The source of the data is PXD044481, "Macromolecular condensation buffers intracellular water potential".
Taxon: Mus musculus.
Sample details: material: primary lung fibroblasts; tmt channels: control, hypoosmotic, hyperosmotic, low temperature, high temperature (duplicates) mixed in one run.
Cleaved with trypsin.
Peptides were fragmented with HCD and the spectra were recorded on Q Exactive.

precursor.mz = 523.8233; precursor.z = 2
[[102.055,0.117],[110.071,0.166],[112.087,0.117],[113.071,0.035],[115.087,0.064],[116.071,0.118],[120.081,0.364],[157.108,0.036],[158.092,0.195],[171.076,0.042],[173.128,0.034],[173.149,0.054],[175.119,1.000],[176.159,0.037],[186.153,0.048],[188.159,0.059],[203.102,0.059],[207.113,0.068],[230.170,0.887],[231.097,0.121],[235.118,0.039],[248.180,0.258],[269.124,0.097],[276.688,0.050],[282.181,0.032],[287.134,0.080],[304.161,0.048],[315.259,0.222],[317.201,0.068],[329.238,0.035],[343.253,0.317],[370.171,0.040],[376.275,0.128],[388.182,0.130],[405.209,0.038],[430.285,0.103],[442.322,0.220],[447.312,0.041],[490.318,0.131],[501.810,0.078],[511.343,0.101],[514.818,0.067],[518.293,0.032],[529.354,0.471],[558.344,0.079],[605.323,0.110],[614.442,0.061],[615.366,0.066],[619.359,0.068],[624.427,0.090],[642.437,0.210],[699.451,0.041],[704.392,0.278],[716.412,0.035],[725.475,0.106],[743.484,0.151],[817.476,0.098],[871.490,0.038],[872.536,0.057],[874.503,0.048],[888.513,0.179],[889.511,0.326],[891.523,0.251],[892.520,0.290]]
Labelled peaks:
- 175.12: y1
- 304.16: y2
- 405.21: y3
- 518.29: y4
- 605.32: y5
- 704.39: y6
- 343.25: b1
- 442.32: b2
- 529.35: b3
- 642.44: b4
- 743.48: b5
- 157.11: y1-18
- 158.09: y1-17
- 287.13: y2-17
- 388.18: y3-17
- 511.34: b3-18
- 624.43: b4-18
- 725.48: b5-18
- 315.26: a1
- 614.44: a4
- 514.82: precursor-18(2+)
- 203.10: internal TE-28
- 231.10: internal TE
- 102.06: imm. E
- 112.09: imm. R-17
- 230.17: cleaved tag
ID: [TMT6plex]-IVSITER (80%); alternatively [TMT6plex]-LVSLTER (15%)
Leucine and isoleucine cannot be told apart here.
Probably co-isolated: [TMT6plex]-SLQGTSFENK[TMT6plex], charge 3, m/z 523.63; its peaks: y1 376.28, b2 430.29, y2 490.32, b3 558.34, b4 615.37, y3 619.36, b5 716.41